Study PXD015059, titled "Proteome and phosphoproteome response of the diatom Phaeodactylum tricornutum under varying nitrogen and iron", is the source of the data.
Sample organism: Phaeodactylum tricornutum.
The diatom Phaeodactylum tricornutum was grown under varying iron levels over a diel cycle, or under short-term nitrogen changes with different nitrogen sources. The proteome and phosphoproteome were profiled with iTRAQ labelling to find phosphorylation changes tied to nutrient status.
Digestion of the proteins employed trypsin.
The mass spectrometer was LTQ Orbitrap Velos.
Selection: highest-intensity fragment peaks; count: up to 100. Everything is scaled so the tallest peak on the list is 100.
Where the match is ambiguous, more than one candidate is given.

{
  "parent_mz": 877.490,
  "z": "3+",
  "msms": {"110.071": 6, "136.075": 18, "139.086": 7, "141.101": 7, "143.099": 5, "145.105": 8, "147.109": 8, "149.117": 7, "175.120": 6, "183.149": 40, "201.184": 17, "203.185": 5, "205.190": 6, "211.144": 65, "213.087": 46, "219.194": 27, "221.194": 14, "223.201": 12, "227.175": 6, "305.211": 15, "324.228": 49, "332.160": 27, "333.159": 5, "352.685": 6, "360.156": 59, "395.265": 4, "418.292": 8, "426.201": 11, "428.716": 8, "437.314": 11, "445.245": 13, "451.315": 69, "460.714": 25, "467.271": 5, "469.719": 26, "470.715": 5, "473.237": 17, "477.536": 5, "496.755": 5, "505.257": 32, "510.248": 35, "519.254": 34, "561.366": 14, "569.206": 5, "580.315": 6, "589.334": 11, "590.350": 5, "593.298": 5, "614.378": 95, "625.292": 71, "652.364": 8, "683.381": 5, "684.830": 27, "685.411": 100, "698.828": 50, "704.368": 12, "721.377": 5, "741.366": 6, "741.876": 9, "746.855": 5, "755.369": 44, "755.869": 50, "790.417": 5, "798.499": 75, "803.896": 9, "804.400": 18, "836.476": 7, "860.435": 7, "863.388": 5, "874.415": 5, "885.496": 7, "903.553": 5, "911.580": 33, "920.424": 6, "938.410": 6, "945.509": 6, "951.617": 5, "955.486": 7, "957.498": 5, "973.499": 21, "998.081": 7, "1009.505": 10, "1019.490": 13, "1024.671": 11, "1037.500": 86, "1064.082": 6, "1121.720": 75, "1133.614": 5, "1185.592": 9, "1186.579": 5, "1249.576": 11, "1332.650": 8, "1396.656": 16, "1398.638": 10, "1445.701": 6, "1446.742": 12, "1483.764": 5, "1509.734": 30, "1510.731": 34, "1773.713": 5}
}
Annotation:
451.315  y1 +K[+304.2054]
614.378  y2 +Y
685.411  y3 +A
798.499  y4 +L
911.580  y5 +L
1024.671  y6 +L
1121.720  y7 +P
561.366  y7^2+
589.334  b2 +[+304.2054]-FH
704.368  b3 +D
352.685  b3^2+
426.201  b4^2+ +M[+15.9949]
469.719  b5^2+ +S
1037.500  b6 +V
519.254  b6^2+
1249.576  b8 +PD
625.292  b8^2+
1396.656  b9 +F
698.828  b9^2+
1509.734  b10 +L
755.369  b10^2+
803.896  b11^2+ +P
860.435  b12^2+ +L
920.424  b5-H2O
460.714  b5-H2O^2+
973.499  b6-CH4SO
1019.490  b6-H2O
510.248  b6-H2O^2+
1332.650  b9-CH4SO
1009.505  a6
183.149  LP-CO internal
211.144  LP internal
213.087  PD internal
227.175  LL internal
324.228  LPL internal
360.156  PDF internal
437.314  LPLL internal
473.237  PDFL internal
110.071  imm H
136.075  imm Y
305.211  cleaved tag
755.869  b10^2+ iso1
1510.731  b10 iso1
Candidate: [+304.2054]-FHDM[+15.9949]SVPDFLPLLLAYK[+304.2054], 0.99
Modifications: an iTRAQ 8-plex tag on the N-terminus, oxidation on M4 and an iTRAQ 8-plex tag on K17
Formula: C111[13C]14H192N26[15N]2O31S
Matched intensity: 75%
Cleavages seen: 14 of 16
Taxon: Phaeodactylum tricornutum
Order taken from the database: F1-H2, P7-D8